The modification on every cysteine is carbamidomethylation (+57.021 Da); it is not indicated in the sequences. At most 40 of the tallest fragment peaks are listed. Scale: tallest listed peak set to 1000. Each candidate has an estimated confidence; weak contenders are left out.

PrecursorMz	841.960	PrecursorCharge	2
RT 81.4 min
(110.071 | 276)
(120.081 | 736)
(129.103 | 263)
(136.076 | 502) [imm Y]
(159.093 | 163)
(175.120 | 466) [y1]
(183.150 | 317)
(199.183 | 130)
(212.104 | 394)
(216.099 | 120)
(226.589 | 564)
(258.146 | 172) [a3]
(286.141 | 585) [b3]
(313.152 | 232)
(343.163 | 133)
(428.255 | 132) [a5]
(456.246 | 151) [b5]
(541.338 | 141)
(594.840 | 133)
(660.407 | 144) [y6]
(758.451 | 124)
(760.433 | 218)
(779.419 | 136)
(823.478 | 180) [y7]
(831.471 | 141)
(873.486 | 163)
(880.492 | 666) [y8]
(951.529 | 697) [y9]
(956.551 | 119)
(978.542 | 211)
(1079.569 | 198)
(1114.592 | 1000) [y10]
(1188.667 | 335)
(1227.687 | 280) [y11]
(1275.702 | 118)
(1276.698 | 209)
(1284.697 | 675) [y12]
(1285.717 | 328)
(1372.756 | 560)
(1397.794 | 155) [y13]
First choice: DGILGLYAGYSATLLR
Match confidence: almost certain
Modified residues: none
Formula: C77H123N19O23
Intensity explained: 47%
Backbone bonds with an ion: 9 of 15
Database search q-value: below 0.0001
Measured neutral mass: 1681.905 Da
Stretches of unproven order: D1-I3, S11-L15

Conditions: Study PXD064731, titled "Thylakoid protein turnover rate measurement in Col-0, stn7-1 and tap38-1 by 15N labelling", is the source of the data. The sample was taken from Arabidopsis thaliana. Experimental condition: strain: Col-0; genotype: wild type; treatment: 15N metabolic labelling. Digest: trypsin. How were the spectra acquired? On Orbitrap Exploris 240, using HCD.